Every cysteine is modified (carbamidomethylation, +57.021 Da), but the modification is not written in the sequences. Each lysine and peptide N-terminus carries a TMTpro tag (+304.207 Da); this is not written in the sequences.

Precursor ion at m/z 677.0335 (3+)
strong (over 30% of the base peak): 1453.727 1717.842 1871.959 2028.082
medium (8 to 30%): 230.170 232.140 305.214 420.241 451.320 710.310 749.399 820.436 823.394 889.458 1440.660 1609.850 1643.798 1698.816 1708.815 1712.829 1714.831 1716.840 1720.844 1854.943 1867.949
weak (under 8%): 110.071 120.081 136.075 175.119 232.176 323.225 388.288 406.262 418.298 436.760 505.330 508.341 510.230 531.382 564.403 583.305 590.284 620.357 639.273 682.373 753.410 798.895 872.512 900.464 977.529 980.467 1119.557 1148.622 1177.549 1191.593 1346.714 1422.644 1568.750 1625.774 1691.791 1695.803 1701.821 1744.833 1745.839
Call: unassigned

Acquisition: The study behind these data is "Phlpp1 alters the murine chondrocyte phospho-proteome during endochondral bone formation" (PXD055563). The material is from Mus musculus. Sample conditions: material: chondrocytes; extract: total protein (unenriched); fraction: 05. The enzyme used for digestion was trypsin. Instrument of acquisition: Orbitrap Fusion Lumos.